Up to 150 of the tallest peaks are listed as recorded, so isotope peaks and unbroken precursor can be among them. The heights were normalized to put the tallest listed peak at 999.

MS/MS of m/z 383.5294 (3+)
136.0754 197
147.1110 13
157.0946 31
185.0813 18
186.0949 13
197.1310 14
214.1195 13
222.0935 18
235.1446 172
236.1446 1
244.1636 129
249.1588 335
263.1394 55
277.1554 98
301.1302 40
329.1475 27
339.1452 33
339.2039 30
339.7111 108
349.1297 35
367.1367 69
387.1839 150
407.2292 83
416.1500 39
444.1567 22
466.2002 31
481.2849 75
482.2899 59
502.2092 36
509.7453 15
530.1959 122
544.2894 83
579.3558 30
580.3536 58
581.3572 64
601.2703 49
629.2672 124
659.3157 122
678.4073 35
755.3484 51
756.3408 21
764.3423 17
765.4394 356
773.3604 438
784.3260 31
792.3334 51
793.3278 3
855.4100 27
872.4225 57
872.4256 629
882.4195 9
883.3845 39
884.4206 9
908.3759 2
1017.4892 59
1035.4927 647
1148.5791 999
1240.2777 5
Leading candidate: LYVNDHYPK, 99%
PTMs: none
Elemental formula: C54H77N13O15
Calculated monoisotopic mass: 1147.5662 Da
Intensity explained: 73%
Taxon: Sus scrofa
Precursor neutral mass: 1147.566 Da
Residues the ladder does not order: none
Labelled peaks:
* 136.08 = Imm-Y
* 147.11 = y(1)
* 214.12 = internal VN
* 235.14 = internal YV-CO
* 244.16 = y(2)
* 249.16 = a(2)
* 263.14 = internal YV
* 277.16 = b(2)
* 301.13 = internal HY
* 329.15 = internal VND
* 367.14 = internal NDH
* 387.18 = y(6)²⁺
* 407.23 = y(3)
* 544.29 = y(4)
* 659.32 = y(5)
* 755.35 = y(6)-H2O
* 773.36 = y(6)
* 855.41 = y(7)-NH3
* 872.43 = y(7)
* 1017.49 = y(8)-H2O
* 1035.49 = y(8)
* 1148.58 = parent

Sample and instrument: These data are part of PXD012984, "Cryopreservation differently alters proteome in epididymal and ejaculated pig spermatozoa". The sample analysed here came from Sus scrofa domesticus. Experimental condition: material: spermatozoa. Enzyme: trypsin. Source instrument: TripleTOF 5600.